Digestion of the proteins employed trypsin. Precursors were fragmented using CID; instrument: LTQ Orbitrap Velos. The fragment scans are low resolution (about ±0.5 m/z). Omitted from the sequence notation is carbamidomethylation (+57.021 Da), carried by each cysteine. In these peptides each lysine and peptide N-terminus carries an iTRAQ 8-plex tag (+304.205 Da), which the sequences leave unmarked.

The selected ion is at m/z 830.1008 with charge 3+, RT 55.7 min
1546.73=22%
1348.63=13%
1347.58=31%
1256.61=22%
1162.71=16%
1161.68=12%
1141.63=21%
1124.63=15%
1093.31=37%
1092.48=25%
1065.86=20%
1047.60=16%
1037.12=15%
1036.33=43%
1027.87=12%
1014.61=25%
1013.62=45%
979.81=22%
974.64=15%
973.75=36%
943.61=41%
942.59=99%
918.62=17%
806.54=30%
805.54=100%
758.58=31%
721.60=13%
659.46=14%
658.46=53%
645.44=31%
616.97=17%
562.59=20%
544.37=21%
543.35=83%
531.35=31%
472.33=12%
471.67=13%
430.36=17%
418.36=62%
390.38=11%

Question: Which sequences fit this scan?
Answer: IINLCENADQAHFDLALAR
How sure: 99%

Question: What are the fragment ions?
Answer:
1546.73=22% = b11
1348.63=13% = b9+i
1347.58=31% = b9
1256.61=22% = y11
1162.71=16% = ?
1161.68=12% = b7
1141.63=21% = y10
1124.63=15% = y10-NH3
1093.31=37% = ?
1092.48=25% = ?
1065.86=20% = b16^2
1047.60=16% = b6
1037.12=15% = ?
1036.33=43% = y18^2
1027.87=12% = ?
1014.61=25% = y9+i
1013.62=45% = y9
979.81=22% = y17^2
974.64=15% = ?
973.75=36% = b14^2
943.61=41% = y8+i
942.59=99% = y8
918.62=17% = b5
806.54=30% = y7+i
805.54=100% = y7
758.58=31% = b4
721.60=13% = y13^2
659.46=14% = y6+i
658.46=53% = y6
645.44=31% = b3
616.97=17% = b8^2
562.59=20% = y10-H2O^2
544.37=21% = y5+i
543.35=83% = y5
531.35=31% = b2
472.33=12% = ?
471.67=13% = y8^2
430.36=17% = y4
418.36=62% = b1
390.38=11% = a1

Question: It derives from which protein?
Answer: HEAT repeat containing 5B (Heatr5b, A0ABK0LGW6, Rattus norvegicus), residues 1266 to 1284.

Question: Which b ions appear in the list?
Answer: b1, b2, b3, b4, b5, b6, b7, b8, b9, b11, b14 and b16.

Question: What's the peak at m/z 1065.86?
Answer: That peak, m/z 1065.86, is b16^2: the first 16 residues (IINLCENADQAHFDLA), charge 2+.